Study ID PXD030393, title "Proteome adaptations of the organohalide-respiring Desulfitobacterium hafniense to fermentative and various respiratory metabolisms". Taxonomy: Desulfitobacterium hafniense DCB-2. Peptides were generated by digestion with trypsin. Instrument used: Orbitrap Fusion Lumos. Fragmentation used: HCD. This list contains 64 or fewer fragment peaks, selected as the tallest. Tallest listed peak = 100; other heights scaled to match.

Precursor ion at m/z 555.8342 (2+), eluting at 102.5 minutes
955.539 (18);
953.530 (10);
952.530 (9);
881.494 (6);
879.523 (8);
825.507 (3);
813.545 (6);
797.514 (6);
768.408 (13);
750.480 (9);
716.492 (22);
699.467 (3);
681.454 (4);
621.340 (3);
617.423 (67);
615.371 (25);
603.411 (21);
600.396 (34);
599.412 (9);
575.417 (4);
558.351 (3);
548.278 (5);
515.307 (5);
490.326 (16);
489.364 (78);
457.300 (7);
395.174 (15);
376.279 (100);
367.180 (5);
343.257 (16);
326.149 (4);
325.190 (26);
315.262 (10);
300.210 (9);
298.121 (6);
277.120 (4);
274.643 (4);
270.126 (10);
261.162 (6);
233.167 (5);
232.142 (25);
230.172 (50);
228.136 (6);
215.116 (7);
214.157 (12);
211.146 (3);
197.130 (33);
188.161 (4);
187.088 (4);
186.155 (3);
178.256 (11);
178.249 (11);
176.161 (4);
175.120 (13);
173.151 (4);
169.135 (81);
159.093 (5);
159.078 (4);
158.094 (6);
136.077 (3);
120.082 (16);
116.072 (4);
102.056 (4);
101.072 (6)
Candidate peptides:
1) (tmt)-IFLFEGR (0.99)
Calculated mass: 1109.6436 Da | Precursor mass error: +9.2 ppm | Backbone bonds with an ion: 6 of 6 | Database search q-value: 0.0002 | Protein: ABC transporter related (Dhaf_0113, B8FZ99)
Peak annotations: 102.056 (imm E); 120.082 (imm F); 158.094 (y1-NH3); 175.120 (y1); 215.116 (y2-NH3); 230.172 (tag ion); 232.142 (y2); 315.262 (a1); 343.257 (b1); 490.326 (b2); 575.417 (a3); 603.411 (b3); 621.340 (y5); 750.480 (b4); 768.408 (y6); 879.523 (b5)